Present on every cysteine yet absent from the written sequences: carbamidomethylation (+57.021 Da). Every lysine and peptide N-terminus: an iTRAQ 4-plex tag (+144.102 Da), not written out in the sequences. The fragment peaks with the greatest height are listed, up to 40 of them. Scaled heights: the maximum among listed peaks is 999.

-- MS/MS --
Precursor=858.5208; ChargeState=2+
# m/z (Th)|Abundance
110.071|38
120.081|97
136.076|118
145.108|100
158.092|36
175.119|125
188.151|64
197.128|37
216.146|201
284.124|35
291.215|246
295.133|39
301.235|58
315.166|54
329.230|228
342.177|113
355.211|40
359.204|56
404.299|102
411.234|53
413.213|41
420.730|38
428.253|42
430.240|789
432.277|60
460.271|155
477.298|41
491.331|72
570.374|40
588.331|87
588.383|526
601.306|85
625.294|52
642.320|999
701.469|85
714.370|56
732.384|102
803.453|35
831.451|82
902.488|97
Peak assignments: 145.108 is intact tag, 188.151 is a1, 216.146 is b1, 291.215 is y1, 301.235 is a2, 315.166 is int(SGVA), 329.230 is b2, 404.299 is y2, 432.277 is a3, 460.271 is b3, 491.331 is y3, 570.374 is y4-H2O, 588.331 is b4, 588.383 is y4, 701.469 is y5, 714.370 is b6-H2O, 732.384 is b6, 803.453 is a7, 831.451 is b7, 902.488 is b8
Rank 1: AIMQSGVAIIPSLK, 0.99
Molecular formula: C72[13C]6H138N18[15N]2O20S; Error: +0.7 ppm; Explained intensity: 46%; Backbone bonds with an ion: 12 of 13; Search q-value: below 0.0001; Protein match: Carboxylesterase 5A (Ces5a, Q6AW46); Protein's organism: Mus musculus; Order not fixed by the main ion series: S5-G6

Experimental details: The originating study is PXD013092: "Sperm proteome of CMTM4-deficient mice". Sampled organism(s): Mus musculus. Sample details: material: sperm; itraq mix: Cmtm4 knockout and wild type. Proteins were digested with trypsin. Analysis was carried out on Q Exactive.